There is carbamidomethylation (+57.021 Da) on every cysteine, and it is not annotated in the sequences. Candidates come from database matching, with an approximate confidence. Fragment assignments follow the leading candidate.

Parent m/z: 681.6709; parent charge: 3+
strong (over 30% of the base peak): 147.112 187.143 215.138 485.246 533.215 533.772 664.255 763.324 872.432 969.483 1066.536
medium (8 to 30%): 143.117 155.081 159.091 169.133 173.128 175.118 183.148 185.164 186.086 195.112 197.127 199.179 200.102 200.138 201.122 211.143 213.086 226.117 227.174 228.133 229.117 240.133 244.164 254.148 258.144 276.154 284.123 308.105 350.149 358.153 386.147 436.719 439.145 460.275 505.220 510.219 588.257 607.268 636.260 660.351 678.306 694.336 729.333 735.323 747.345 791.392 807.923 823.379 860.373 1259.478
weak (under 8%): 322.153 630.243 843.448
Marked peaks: 147.112 (y1); 276.154 (y2); 460.275 (y4); 660.351 (y6); 872.432 (y8); 436.719 (y8²⁺); 969.483 (y9); 485.246 (y9²⁺); 1066.536 (y10); 533.772 (y10²⁺); 215.138 (b2); 747.345 (b7); 258.144 (y2-H2O); 197.127 (b2-H2O); 729.333 (b7-H2O); 860.373 (b8-H2O); 187.143 (a2); 155.081 (int. PG); 183.148 (int. LP-CO); 195.112 (int. PP); 211.143 (int. LP); 213.086 (int. PD); 226.117 (int. PGA); 284.123 (int. PDA); 308.105 (int. CF); 386.147 (int. PGAC); 439.145 (int. CFM); 510.219 (int. PPDAE); 533.215 (int. PGACF); 607.268 (int. PPPDAE); 664.255 (int. PGACFM)
Candidate sequences:
- TLPGACFMVPPPDAEALEK (0.99)
Modifications: only the fixed ones; Molecular formula: C91H143N21O28S2; Bond coverage: 9 of 18; Source protein: Envoplakin-like (LOC115575925, A0A671U1Y1); Protein positions: 435-453; Observed mass: 2041.991 Da

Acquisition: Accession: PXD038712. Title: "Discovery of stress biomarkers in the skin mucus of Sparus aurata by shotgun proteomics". The sample material stems from Sparus aurata. Sample details: material: skin mucus; treatment: hypoxia. Digestion: trypsin. Spectra from Q Exactive.